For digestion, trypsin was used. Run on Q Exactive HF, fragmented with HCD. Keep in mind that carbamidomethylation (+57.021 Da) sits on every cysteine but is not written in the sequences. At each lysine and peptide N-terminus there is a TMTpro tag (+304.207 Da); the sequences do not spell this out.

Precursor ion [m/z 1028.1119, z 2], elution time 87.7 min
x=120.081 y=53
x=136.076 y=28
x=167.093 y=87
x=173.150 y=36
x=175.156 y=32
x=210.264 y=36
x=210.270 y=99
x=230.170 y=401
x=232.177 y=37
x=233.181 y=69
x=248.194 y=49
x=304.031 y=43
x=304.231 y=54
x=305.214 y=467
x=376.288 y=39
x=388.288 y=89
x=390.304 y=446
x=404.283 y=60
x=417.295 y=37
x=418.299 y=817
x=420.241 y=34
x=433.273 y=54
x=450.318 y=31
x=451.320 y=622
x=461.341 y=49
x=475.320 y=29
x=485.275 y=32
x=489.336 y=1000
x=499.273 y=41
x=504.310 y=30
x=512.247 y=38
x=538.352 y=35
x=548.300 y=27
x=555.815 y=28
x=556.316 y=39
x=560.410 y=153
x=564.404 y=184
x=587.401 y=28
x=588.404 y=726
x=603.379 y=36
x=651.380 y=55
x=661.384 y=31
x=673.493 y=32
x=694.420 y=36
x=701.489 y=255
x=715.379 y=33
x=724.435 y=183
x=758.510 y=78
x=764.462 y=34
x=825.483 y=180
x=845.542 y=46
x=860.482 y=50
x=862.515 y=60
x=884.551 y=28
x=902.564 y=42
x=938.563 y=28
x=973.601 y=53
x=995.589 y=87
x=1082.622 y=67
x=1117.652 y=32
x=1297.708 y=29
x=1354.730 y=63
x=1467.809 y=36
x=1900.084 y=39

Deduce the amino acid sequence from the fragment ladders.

For precursor m/z 1028.1119 and charge 2+: neutral mass 2054.209 Da.

y ladder, read from the C-terminal end, beginning with water plus a proton (19.018):
y1 451.320: +432.302 = K(+304.21)
y2 564.404: +113.084 = L/I
y3 724.435: +160.031 = C(+57.02)
y4 825.483: +101.048 = T
y5 938.563: +113.080 = L/I
y6 995.589: +57.026 = G
y7 1082.622: +87.033 = S
y 1297.708: +215.086 = a gap consistent with N + T, or Q + S
y 1354.730: +57.022 = G
y 1467.809: +113.079 = L/I
MH+ minus the last y ion: 587.41 = a gap (residues unknown)

Start at 1.007 (a proton) and follow the b series from the N-terminus:
b1 418.299: +417.292 = L/I with the terminal +304.21
b2 489.336: +71.037 = A
b3 588.404: +99.068 = V
b4 701.489: +113.085 = L/I
b5 758.510: +57.021 = G
b6 845.542: +87.032 = S
b7 902.564: +57.022 = G
b8 973.601: +71.037 = A
b10 1117.652: +144.051 = a gap consistent with G + S

The peptide assignment is IAVIGSGASGLTCIK, for which the calculated mass is 2054.205 Da. The masses do not tell L from I, so that choice is not read from the ladders.

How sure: 99%
Fragment assignments: 489.336 -> b2; 418.299 -> b1; 588.404 -> b3; 451.320 -> y1; 305.214 -> intact tag; 390.304 -> a1; 701.489 -> b4; 564.404 -> y2; 724.435 -> y3; 825.483 -> y4; 560.410 -> a3; 995.589 -> y6; 758.510 -> b5; 1082.622 -> y7; 1354.730 -> y11; 973.601 -> b8; 461.341 -> a2; 845.542 -> b6; 902.564 -> b7; 1467.809 -> y12; 673.493 -> a4; 1117.652 -> b10; 1297.708 -> y10; 938.563 -> y5; 884.551 -> b7-18